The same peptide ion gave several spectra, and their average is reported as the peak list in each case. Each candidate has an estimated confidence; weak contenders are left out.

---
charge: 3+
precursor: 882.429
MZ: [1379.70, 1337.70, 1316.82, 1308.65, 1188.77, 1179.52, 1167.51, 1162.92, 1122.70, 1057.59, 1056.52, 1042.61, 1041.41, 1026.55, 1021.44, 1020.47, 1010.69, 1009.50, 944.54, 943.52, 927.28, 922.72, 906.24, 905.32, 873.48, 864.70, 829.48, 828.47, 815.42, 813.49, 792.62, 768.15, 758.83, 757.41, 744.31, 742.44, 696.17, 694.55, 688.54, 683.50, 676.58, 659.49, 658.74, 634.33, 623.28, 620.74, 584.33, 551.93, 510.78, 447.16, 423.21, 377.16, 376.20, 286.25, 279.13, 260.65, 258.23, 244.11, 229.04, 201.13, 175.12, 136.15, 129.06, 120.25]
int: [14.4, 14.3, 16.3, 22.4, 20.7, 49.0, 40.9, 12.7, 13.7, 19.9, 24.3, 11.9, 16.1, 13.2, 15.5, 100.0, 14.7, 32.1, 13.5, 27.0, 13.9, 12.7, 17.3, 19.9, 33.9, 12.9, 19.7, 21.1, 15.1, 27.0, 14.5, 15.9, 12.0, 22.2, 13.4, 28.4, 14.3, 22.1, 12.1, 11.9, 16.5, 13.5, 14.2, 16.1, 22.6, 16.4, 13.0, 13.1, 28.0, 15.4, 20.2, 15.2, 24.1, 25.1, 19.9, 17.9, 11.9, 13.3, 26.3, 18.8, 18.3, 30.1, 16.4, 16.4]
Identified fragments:
* 129.06 = a1 or y1-18
* 376.20 = y6^2
* 423.21 = y3
* 510.78 = b9^2
* 584.33 = b10^2
* 623.28 = y5
* 742.44 = b7
* 813.49 = y14^2
* 905.32 = b8
* 943.52 = y16-18^2
* 1009.50 = y8
* 1010.69 = y8 isotope
* 1020.47 = b9
* 1021.44 = b9 isotope
* 1167.51 = b10
* 1179.52 = y10
* 1308.65 = y11
* 1337.70 = b12
* 1379.70 = y12
Suggested sequence: RNVEGSVYDFVAEGIEEQAEYLK
Confidence: firm
Modifications: none; Molecular formula: C117H177N29O41; Monoisotopic mass: 2644.2657 Da; Matched intensity: 41%; From protein: ATP-binding protein Uup (uup, P43672); Taxon: Escherichia coli

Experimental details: The biological source of the sample is Escherichia coli. Spectra were acquired by HCD fragmentation. MS2 resolution: low (0.5 m/z tolerance).